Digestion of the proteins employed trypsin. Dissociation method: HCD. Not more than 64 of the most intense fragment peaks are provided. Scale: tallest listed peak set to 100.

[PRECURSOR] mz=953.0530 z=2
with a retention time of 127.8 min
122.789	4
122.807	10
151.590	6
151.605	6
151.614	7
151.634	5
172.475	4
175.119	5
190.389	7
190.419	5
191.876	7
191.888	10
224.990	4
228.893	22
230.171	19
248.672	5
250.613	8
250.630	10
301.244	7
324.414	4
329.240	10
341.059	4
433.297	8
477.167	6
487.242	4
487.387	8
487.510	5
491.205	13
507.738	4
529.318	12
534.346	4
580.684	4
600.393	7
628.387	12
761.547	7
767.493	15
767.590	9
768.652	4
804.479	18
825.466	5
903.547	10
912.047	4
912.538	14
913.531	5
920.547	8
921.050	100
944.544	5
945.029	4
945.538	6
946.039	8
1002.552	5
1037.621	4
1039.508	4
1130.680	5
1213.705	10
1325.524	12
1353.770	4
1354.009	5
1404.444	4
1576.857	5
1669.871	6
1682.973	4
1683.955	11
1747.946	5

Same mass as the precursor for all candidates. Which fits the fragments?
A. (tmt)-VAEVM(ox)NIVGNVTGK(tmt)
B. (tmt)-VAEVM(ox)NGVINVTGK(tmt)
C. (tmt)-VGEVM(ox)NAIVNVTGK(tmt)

Final answer: A, (tmt)-VAEVM(ox)NIVGNVTGK(tmt).

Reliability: very strong
Assignments:
921.050,p-CH4SO++
230.171,intact tag
804.479,y6
529.318,b3
628.387,b4
329.240,b1
903.547,y7
1213.705,y10-CH4SO
433.297,y2
301.244,a1
600.393,a4
944.544,p-NH3++
1130.680,y9
1576.857,y13
1002.552,b7
825.466,b6-CH4SO
534.346,y3
1037.621,b8-CH4SO